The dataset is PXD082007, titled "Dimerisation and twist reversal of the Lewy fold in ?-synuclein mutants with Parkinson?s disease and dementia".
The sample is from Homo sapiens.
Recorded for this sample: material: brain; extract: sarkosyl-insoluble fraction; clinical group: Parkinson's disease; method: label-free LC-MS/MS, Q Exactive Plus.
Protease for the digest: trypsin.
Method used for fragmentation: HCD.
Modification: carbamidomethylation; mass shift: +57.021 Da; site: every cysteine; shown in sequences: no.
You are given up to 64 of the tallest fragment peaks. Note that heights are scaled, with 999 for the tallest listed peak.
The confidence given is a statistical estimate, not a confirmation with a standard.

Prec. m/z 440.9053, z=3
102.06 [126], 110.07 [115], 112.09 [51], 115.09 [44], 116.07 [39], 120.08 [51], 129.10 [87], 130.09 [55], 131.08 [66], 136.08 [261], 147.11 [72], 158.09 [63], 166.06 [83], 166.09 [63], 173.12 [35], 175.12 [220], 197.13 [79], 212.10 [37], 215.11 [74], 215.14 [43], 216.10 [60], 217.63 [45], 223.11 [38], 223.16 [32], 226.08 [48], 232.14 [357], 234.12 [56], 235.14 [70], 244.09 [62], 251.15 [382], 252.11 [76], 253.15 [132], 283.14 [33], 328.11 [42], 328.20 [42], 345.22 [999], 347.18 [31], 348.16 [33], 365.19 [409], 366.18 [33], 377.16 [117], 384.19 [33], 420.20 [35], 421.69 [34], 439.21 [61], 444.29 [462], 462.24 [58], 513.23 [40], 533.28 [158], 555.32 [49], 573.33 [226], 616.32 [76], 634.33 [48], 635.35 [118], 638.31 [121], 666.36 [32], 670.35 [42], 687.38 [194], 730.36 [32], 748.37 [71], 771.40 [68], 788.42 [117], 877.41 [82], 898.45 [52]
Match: IHNPATNEVIGR
Probability: 0.99
Modified residues: none
Chemical formula: C56H93N19O18
Calculated monoisotopic mass: 1319.6946 Da
Matched intensity: 74%
Bonds covered: 10 of 11
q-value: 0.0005
Protein: Methylmalonate-semialdehyde/malonate-semialdehyde dehydrogenase [acylating], mitochondrial (ALDH6A1, Q02252)
Location: 59-70
Species: Homo sapiens
Peptide ends: one end was not made by the enzyme
Explained peaks:
102.06 [126] immonium E, 110.07 [115] immonium H, 112.09 [51] immonium R-NH3, 115.09 [44] ?, 116.07 [39] ?, 120.08 [51] ?, 129.10 [87] ?, 130.09 [55] ?, 131.08 [66] ?, 136.08 [261] ?, 147.11 [72] ?, 158.09 [63] y1-NH3+, 166.06 [83] ?, 166.09 [63] ?, 173.12 [35] y3++, 175.12 [220] y1+, 197.13 [79] ?, 212.10 [37] internal-NP, 215.11 [74] y2-NH3+, 215.14 [43] ?, 216.10 [60] internal-TN, 217.63 [45] ?, 223.11 [38] ?, 223.16 [32] a2+, 226.08 [48] internal-NE-H2O, 232.14 [357] y2+, 234.12 [56] ?, 235.14 [70] ?, 244.09 [62] internal-NE, 251.15 [382] b2+, 252.11 [76] internal-HN, 253.15 [132] ?, 283.14 [33] internal-NPA, 328.11 [42] ?, 328.20 [42] y3-NH3+, 345.22 [999] y3+, 347.18 [31] b3-H2O+, 348.16 [33] b3-NH3+, 365.19 [409] b3+, 366.18 [33] b7-NH3++, 377.16 [117] ?, 384.19 [33] internal-NPAT, 420.20 [35] internal-HNPA, 421.69 [34] ?, 439.21 [61] b8++, 444.29 [462] y4+, 462.24 [58] b4+, 513.23 [40] internal-PATNE, 533.28 [158] b5+, 555.32 [49] y5-H2O+, 573.33 [226] y5+, 616.32 [76] b6-H2O+, 634.33 [48] b6+, 635.35 [118] ?, 638.31 [121] ?, 666.36 [32] ?, 670.35 [42] y6-NH3+, 687.38 [194] y6+, 730.36 [32] b7-H2O+, 748.37 [71] b7+, 771.40 [68] y7-NH3+, 788.42 [117] y7+, 877.41 [82] b8+, 898.45 [52] ?